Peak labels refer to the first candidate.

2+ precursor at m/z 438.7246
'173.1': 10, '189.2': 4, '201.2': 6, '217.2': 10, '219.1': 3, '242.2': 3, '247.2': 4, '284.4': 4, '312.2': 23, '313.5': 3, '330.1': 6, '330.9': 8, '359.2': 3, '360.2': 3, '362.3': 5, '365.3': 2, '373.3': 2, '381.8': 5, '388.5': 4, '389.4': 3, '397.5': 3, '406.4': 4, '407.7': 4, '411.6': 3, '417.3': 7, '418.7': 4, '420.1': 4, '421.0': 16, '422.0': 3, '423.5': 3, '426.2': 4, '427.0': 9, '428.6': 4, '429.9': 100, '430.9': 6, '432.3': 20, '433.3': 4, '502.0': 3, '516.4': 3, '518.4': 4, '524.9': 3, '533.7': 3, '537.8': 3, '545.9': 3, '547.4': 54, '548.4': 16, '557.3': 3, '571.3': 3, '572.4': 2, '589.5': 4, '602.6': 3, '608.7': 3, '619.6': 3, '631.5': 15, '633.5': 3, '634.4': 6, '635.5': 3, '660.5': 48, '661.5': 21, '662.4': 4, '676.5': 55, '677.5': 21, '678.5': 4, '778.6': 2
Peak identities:
ion	m/z
y_4	432.3
y_5	547.4
y_6	660.5
y_6++	330.9
b_2	217.2
b_3	330.1
b_3-H2O	312.2
b_6-H2O	571.3
a_2	189.2
parent-H2O++	429.9
y_4 iso1	433.3
y_5 iso1	548.4
y_6 iso1	661.5
Leading candidate: DTIDGSLR
Assignment confidence: 0.99
Modifications: none
Precursor error: -0.2 ppm
Bonds covered: 3 of 7
Precursor neutral mass: 875.435 Da

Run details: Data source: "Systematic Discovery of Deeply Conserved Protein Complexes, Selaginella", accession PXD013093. This one is from Selaginella moellendorffii. Experimental condition: run type: fraction series; material: green tissue; extract: native protein extract, size exclusion chromatography; fraction: SEC fraction 05. The proteins underwent trypsin digestion. MS instrument: Orbitrap Fusion Lumos. Fragment masses are of low resolution, good to about 0.5 m/z.